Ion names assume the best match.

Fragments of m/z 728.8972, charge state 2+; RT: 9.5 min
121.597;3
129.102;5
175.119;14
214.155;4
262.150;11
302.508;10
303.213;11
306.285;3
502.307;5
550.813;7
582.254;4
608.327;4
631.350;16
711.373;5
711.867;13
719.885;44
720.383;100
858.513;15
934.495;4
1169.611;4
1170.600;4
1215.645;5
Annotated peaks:
720.383,prec-NH3(2+)
719.885,prec-H2O(2+)
631.350,y5
858.513,y7
175.119,y1
303.213,y2
550.813,y9(2+)
502.307,y4
1215.645,y10
582.254,b5-NH3
608.327,y10(2+)
214.155,a2
Proposed sequence: QLDNQKVEAQKR
Est. probability: 99%
Not ruled out: none
Mods: none | Formula: C60H105N21O21 | Mass error: +0.3 ppm | Intensity explained: 79% | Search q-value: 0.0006 | Source protein: Epidermal growth factor receptor substrate 15-like 1 (A0A7M7Q5C0) | Protein's organism: Nasonia vitripennis | Observed mass: 1455.780 Da | Order not shown by the fragments: Q1-L2, N4-Q5, K6-V7, A9-Q10

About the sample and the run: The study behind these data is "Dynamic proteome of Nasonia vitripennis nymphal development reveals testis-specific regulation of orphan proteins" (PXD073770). Organism(s): Nasonia vitripennis. Protein cleavage by trypsin. MS instrument: Q Exactive HF.